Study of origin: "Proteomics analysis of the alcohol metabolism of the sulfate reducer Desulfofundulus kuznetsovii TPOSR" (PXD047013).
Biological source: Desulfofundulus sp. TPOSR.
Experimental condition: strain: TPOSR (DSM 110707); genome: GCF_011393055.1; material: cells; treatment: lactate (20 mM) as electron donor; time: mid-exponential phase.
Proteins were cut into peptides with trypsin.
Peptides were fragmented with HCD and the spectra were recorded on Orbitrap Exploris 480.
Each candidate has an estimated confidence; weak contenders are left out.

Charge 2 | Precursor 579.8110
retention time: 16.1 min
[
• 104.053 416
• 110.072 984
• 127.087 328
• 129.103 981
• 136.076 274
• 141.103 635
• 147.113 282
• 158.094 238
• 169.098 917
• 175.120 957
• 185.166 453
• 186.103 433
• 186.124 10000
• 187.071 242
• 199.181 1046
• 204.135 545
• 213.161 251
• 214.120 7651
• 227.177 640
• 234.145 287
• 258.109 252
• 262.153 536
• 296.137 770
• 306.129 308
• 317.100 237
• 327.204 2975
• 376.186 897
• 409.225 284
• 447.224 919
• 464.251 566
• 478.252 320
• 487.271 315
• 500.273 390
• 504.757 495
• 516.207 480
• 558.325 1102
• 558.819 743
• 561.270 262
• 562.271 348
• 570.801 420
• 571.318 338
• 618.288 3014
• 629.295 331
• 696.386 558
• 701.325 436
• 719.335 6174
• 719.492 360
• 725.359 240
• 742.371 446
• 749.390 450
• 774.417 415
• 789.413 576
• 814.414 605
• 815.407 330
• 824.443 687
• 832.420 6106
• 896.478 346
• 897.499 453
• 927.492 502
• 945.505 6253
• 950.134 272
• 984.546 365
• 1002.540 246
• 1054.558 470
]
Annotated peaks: a2 (186.124), b2 (214.120), y10 (945.505), y8 (719.335), y9 (832.420), y7 (618.288), b3 (327.204), internal IL-CO (199.181), y1-H2O (129.103), y5 (447.224), y4 (376.186), internal IL (227.177), y9-H2O (814.414), y10-H2O(2+) (464.251), y2 (204.135), y10-H2O (927.492), internal VI-CO (185.166), y8-H2O (701.325), precursor-H2O(2+) (570.801), y1 (147.113), y6 (561.270), internal VI (213.161)
Leading candidate: NVILTGNAGDGK (confidence 99%)
Modified residues: none
Elemental formula: C48H83N15O18
Theoretical neutral mass: 1157.6041 Da
Mass error: +2.9 ppm
Precursor neutral mass: 1157.607 Da
Order not shown by the fragments: N1-V2, G9-D10